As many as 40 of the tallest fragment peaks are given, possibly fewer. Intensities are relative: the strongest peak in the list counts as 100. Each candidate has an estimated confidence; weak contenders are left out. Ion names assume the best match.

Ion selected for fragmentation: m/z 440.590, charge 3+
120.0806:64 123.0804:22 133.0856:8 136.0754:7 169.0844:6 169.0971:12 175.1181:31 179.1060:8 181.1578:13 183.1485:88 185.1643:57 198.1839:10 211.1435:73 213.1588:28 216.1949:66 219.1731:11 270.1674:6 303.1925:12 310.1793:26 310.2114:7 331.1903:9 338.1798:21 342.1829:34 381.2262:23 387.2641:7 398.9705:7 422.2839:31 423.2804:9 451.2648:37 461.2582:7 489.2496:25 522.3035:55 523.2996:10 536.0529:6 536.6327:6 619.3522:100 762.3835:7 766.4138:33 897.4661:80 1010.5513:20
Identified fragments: 175.1181 -> y1 +R; 338.1798 -> y2 +Y; 451.2648 -> y3 +L; 522.3035 -> y4 +A; 619.3522 -> y5 +P; 310.1793 -> y5 2+; 766.4138 -> y6 +F; 897.4661 -> y7 +M; 1010.5513 -> y8 +I; 213.1588 -> b2 +VL; 310.2114 -> b3 +P; 185.1643 -> a2; 169.0971 -> int. PA; 183.1485 -> int. LP-CO; 211.1435 -> int. LP; 342.1829 -> int. PIM; 489.2496 -> int. PIMF; 120.0806 -> F immonium; 136.0754 -> Y immonium
Leading candidate: VLPIMFPALYR 0.99
Calculated mass: 1318.7472 Da
Protein: Serine/threonine-protein phosphatase 2A 56 kDa regulatory subunit delta isoform (PPP2R5D, Q14738)

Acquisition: The sample under study is from Homo sapiens. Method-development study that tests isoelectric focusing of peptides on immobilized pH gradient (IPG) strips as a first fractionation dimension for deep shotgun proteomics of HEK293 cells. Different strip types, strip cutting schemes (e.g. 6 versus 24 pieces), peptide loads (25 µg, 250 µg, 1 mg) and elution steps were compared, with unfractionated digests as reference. Recorded for this sample: run type: fraction series; strain: HEK293; material: cells; dose: 1 mg peptide; fraction: 06. Protease for the digest: trypsin. MS/MS fragmentation: HCD.